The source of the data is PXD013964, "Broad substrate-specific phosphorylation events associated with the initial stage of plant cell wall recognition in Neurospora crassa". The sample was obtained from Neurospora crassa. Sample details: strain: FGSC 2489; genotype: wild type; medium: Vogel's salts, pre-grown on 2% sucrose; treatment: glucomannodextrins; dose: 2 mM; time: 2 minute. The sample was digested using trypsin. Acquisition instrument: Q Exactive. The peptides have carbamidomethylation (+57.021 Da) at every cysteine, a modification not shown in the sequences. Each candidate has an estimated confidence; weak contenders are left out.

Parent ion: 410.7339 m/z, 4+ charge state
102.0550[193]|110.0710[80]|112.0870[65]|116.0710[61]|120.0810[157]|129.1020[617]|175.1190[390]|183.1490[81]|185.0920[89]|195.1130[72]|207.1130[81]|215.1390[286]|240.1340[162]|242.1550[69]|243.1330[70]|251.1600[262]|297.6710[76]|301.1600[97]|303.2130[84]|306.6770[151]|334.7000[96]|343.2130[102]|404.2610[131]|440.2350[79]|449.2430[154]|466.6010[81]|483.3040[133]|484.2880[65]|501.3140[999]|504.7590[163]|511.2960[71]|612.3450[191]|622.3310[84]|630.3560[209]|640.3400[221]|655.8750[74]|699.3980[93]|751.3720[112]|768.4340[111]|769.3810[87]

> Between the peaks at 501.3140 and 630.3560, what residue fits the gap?
With a residue mass of 129.0426, glutamate (E) matches the gap of 129.0420.

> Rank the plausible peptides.
IESGRPIEKEPTKR 0.99

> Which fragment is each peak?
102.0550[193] immonium E|110.0710[80] none|112.0870[65] immonium R-NH3|116.0710[61] none|120.0810[157] none|129.1020[617] none|175.1190[390] y1|183.1490[81] none|185.0920[89] none|195.1130[72] none|207.1130[81] none|215.1390[286] a2|240.1340[162] none|242.1550[69] y4-H2O++|243.1330[70] b2|251.1600[262] y4++|297.6710[76] none|301.1600[97] int SGR|303.2130[84] y2|306.6770[151] y5-H2O++|334.7000[96] none|343.2130[102] none|404.2610[131] y3|440.2350[79] none|449.2430[154] none|466.6010[81] y12+++|483.3040[133] y4-H2O|484.2880[65] y4-NH3|501.3140[999] y4|504.7590[163] none|511.2960[71] none|612.3450[191] y5-H2O|622.3310[84] b6-H2O|630.3560[209] y5|640.3400[221] b6|655.8750[74] y11++|699.3980[93] y12++|751.3720[112] none|768.4340[111] none|769.3810[87] none